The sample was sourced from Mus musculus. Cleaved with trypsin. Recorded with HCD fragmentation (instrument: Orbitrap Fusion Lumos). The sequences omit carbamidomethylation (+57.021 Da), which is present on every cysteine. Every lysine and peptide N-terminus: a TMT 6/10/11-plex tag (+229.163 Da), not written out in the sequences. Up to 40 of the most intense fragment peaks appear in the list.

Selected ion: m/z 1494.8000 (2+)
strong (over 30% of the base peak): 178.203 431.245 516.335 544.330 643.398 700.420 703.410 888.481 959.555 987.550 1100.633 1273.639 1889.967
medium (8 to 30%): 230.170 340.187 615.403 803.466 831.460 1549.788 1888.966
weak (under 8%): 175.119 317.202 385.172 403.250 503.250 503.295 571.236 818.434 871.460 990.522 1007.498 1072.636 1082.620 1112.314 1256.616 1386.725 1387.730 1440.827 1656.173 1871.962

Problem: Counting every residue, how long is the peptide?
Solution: Residue count: 27.

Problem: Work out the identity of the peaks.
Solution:
175.119 y1 +R
503.295 y5
703.410 y7 +SL
818.434 y8 +D
990.522 y10 +TA
1273.639 y13 +PGE
1386.725 y14 +L
1549.788 y15 +Y
1888.966 y18 +PLE
317.202 b1 +S
431.245 b2 +N
544.330 b3 +L
643.398 b4 +V
700.420 b5 +G
831.460 b6 +M
888.481 b7 +G
987.550 b8 +V
1100.633 b9 +I
1256.616 y13-NH3
871.460 b7-NH3
1082.620 b9-H2O
403.250 a2
516.335 a3
615.403 a4
803.466 a6
959.555 a8
1072.636 a9
340.187 internal PLE
385.172 internal PGET
503.250 internal PLEY
571.236 internal PGETAD
230.170 intact tag
1387.730 y14 isotope

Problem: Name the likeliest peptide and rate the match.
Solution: SNLVGMGVIPLEYLPGETADSLGLTGR (0.99)

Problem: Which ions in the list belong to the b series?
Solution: b1, b2, b3, b4, b5, b6, b7, b8 and b9.

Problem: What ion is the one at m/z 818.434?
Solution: For m/z 818.434, the assignment is y8: the last 8 residues (DSLGLTGR), charge 1+.